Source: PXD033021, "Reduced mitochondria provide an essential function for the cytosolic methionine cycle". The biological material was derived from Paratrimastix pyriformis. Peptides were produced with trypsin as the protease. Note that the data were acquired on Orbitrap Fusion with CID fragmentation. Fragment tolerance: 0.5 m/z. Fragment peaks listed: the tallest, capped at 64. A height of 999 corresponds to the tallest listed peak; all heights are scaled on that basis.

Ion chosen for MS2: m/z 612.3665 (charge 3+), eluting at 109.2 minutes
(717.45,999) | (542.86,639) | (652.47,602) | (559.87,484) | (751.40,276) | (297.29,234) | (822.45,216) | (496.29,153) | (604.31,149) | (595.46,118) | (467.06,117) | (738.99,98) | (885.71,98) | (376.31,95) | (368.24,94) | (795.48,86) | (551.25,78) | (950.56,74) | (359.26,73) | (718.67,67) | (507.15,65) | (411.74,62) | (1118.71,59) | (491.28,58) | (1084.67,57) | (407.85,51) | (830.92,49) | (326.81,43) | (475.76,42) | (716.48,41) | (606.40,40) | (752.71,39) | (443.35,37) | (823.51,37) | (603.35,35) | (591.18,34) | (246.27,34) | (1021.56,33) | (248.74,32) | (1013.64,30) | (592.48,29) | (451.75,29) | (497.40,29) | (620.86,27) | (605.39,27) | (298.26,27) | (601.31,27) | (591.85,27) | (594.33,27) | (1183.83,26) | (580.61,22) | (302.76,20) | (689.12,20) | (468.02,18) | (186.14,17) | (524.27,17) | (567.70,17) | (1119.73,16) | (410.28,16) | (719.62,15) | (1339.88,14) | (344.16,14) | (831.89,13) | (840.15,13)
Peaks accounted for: 359.26 [y3], 496.29 [y4], 248.74 [y4++], 595.46 [y5], 652.47 [y6], 326.81 [y6++], 751.40 [y7], 376.31 [y7++], 822.45 [y8], 411.74 [y8++], 950.56 [y9], 475.76 [y9++], 1021.56 [y10], 1118.71 [y11], 559.87 [y11++], 491.28 [b2], 604.31 [b3], 717.45 [b4], 885.71 [b6], 1013.64 [b7], 1084.67 [b8], 542.86 [b8++], 1183.83 [b9], 592.48 [b9++], 620.86 [b10++], 1339.88 [b11], 738.99 [b12++], 795.48 [b13++], 830.92 [b14++], 467.06 [y9-H2O++ or y9-NH3++], 497.40 [y4 isotope], 605.39 [b3 isotope], 823.51 [y8 isotope], 1119.73 [y11 isotope]
Rank 1: (tmt)-NFLLPAQAVGVHIAR
P(correct): 99%
Other candidates: n/a
Share of listed intensity explained: 81%
From protein: Epithelial splicing regulatory protein 2 (PAPYR_3049, A0ABQ8UNQ8)
Location: 395-409
Precursor neutral mass: 1834.078 Da
Order taken from the database: N1-F2